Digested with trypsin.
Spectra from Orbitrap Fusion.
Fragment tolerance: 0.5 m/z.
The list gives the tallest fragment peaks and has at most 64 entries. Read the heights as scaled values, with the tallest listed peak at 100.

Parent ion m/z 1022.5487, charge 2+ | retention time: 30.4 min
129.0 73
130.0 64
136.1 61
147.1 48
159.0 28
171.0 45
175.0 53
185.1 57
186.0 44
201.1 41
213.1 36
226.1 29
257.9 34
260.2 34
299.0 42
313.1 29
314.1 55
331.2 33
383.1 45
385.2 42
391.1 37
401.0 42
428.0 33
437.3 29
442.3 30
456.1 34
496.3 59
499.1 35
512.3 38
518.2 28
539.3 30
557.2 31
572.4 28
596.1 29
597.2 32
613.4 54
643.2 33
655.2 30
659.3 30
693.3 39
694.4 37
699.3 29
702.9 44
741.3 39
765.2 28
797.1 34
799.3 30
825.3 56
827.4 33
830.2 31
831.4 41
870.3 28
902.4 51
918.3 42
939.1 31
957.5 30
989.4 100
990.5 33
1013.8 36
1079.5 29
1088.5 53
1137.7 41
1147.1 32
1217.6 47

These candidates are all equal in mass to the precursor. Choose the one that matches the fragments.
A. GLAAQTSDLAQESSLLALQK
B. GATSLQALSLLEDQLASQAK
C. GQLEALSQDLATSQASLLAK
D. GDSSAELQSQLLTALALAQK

C, sequence GQLEALSQDLATSQASLLAK. Matched b and y ions stand at 5 for A, 3 for B, 11 for C and 4 for D.

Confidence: 90%
Next best: GLETIEALEVSQDATIAGVK 10%
Annotation (best match):
ion	m/z
y1	147.1
y3	331.2
y9	918.3
y10	989.4
y12	1217.6
b3	299.0
b4	428.0
b5	499.1
b7	699.3
b8	827.4
y1-18	129.0
y3-18	313.1
parent-18(2+)	1013.8
y10+i	990.5